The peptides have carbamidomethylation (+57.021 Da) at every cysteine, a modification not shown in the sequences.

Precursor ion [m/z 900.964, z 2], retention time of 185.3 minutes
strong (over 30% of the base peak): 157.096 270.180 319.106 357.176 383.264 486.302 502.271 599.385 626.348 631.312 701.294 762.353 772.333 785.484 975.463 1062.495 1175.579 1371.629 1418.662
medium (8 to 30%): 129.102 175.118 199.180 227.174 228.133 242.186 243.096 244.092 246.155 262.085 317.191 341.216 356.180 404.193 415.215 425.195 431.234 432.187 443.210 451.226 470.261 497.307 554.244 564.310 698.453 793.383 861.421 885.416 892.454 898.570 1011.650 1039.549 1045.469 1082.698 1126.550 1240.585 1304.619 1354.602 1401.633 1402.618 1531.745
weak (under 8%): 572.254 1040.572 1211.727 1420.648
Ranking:
1) [Carbamyl]-LIINELSNVMEANAAR (confidence 99%)
PTMs: carbamylation on the N-terminus
Chemical formula: C75H129N23O26S
Intensity explained: 58%
Order not fixed by the main ion series: none
Annotated peaks: 129.102 a(1)+; 157.096 b(1)+; 175.118 y(1)+; 199.180 II-CO internal; 227.174 II internal; 228.133 IN internal; 242.186 a(2)+; 244.092 NE internal; 246.155 y(2)+; 270.180 b(2)+; 317.191 y(3)+; 341.216 IIN internal; 357.176 INE internal; 383.264 b(3)+; 431.234 y(4)+; 432.187 SNVM internal; 470.261 IINE internal; 497.307 b(4)+; 502.271 y(5)+; 626.348 b(5)+; 631.312 y(6)+; 762.353 y(7)+; 861.421 y(8)+; 892.454 p-NH3++; 975.463 y(9)+; 1045.469 y(10)-NH3+; 1062.495 y(10)+; 1175.579 y(11)+; 1304.619 y(12)+; 1401.633 y(13)-NH3+; 1418.662 y(13)+; 1531.745 y(14)+

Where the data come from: Taxon: Homo sapiens. Recorded for this sample: run type: fraction series; strain: HEK293; material: cells; dose: 1 mg peptide; fraction: 01. The enzyme used for digestion was trypsin. For these spectra the fragmentation method was HCD.